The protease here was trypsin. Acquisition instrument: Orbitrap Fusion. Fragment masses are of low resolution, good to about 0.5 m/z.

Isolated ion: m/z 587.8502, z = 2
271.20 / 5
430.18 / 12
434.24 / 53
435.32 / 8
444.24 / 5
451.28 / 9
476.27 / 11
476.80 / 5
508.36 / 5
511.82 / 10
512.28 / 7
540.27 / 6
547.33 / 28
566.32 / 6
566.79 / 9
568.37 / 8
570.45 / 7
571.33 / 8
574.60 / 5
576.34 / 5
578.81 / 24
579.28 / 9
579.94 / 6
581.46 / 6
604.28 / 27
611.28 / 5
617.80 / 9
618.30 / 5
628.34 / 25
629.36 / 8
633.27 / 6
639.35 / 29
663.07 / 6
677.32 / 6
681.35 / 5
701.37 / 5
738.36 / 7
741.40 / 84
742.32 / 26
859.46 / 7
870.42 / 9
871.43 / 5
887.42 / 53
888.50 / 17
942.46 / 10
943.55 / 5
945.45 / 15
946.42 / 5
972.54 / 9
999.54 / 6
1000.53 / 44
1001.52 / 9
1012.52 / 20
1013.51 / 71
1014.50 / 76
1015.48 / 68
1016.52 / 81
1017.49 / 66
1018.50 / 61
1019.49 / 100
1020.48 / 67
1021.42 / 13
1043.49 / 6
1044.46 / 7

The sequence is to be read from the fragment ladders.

Precursor at m/z 587.8502 and 2+, hence neutral mass 1173.686 Da.

y ladder, starting at 19.018 for water plus a proton, read from the C-terminus:
y? 571.33: +552.31 = a gap (residues unknown)
y? 628.34: +57.01 = G
y? 741.40: +113.06 = L/I
The gap from the last y ion to the whole peptide (MH+) is 433.29, which corresponds to E with the terminal +304.21

With a proton (1.007) as the starting point, the b ladder from the N-terminus reads:
b1 434.24: +433.23 = E with the terminal +304.21
b2 547.33: +113.09 = L/I
b3 604.28: +56.95 = G
b4 701.37: +97.09 = P
b5 887.42: +186.05 = W
b6 1000.53: +113.11 = L/I
Step from the final b ion to the whole peptide (MH+ - H2O): 156.15 = R

Matched peptide: [TMTpro]-EIGPWLR. Calculated mass: 1173.683 Da. Telling L from I takes more than these masses.

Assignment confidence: very strong
Peak identities:
741.40  y6
434.24  b1
887.42  b5
1000.53  b6
547.33  b2
604.28  b3
742.32  y6 isotope
628.34  y5
578.81  parent-H2O++
888.50  b5 isotope
972.54  a6
1001.52  b6 isotope
571.33  y4
629.36  y5 isotope
435.32  b1 isotope
859.46  a5
576.34  a3
611.28  y5-NH3
701.37  b4
271.20  y2-NH3